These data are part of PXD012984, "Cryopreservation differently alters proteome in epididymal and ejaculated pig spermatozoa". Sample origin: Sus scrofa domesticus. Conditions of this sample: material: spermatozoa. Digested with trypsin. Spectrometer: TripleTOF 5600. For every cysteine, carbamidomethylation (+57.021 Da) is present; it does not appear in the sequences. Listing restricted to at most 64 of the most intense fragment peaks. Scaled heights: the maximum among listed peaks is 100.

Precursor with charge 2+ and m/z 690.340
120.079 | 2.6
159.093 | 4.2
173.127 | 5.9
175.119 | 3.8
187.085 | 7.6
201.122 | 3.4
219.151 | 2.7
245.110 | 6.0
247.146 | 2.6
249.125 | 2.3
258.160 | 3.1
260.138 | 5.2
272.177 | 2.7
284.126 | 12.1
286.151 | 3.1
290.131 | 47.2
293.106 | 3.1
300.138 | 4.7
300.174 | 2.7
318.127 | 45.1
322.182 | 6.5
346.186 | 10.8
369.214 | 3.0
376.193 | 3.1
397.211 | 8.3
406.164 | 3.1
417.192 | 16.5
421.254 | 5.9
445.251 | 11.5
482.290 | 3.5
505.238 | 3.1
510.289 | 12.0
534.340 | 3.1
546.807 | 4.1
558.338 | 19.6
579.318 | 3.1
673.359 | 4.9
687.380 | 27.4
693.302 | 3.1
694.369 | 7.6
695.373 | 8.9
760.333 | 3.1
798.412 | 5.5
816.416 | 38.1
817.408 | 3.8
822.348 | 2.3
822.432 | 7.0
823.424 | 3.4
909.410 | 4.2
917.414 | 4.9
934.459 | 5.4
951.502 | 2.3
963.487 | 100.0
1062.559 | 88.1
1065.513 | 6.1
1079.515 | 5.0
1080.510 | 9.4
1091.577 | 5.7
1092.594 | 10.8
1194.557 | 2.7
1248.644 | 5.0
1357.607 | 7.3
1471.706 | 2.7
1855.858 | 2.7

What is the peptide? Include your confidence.
MWVFEEIVNGR
Reliability: 99%

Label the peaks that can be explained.
| m/z | ion |
|---|---|
| 120.079 | Imm-F |
| 159.093 | Imm-W |
| 175.119 | y1 |
| 219.151 | int VF-CO |
| 247.146 | int VF |
| 290.131 | a2 |
| 318.127 | b2 |
| 346.186 | y3 |
| 406.164 | int FEE |
| 417.192 | b3 |
| 445.251 | y4 |
| 558.338 | y5 |
| 687.380 | y6 |
| 693.302 | b5 |
| 798.412 | y7-H2O |
| 816.416 | y7 |
| 822.348 | b6 |
| 917.414 | b7-H2O |
| 963.487 | y8 |
| 1062.559 | y9 |
| 1248.644 | y10 |

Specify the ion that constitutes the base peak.
m/z 963.487 is identified as y8, representing the last 8 residues (FEEIVNGR), charge 1+.

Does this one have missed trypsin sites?
The peptide contains none.